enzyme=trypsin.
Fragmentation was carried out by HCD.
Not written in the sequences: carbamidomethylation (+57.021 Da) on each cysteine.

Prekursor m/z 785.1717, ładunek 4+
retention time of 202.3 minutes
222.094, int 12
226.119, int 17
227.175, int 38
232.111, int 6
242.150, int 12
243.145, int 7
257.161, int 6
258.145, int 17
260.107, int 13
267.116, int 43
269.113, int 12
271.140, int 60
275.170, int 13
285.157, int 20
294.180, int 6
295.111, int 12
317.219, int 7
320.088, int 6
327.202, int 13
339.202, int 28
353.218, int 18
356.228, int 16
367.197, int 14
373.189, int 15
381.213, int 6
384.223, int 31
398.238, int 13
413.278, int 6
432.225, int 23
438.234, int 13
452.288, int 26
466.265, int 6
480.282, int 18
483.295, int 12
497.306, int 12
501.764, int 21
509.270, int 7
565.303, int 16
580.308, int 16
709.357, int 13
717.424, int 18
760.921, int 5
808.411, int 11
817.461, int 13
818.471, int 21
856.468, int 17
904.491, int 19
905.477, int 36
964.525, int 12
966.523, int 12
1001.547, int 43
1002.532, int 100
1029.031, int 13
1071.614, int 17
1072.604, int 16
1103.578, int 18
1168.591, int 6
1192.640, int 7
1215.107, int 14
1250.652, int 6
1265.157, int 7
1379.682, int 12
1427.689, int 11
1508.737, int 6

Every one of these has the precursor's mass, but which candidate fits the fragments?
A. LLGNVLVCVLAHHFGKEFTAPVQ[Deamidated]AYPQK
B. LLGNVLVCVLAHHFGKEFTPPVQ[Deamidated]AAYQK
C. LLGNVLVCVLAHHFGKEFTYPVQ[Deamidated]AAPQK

B: LLGNVLVCVLAHHFGKEFTPPVQ[Deamidated]AAYQK. Matched b and y ions stand at 11 for A, 17 for B and 11 for C.

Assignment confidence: almost certain, 99%
Ion assignments:
y2	275.170
y3	438.234
y4	509.270
y5	580.308
y6	709.357
y7	808.411
y8	905.477
y9	1002.532
y9++	501.764
y10	1103.578
y11	1250.652
y12	1379.682
y18++	1029.031
y21++	1215.107
b2	227.175
b4	398.238
b5	497.306
y2-H2O	257.161
y2-NH3	258.145
b4-NH3	381.213
b5-NH3	480.282
internal GNV	271.140
internal LGN	285.157
internal PPV	294.180
internal NVL	327.202
internal LVC	373.189
internal LGNV	384.223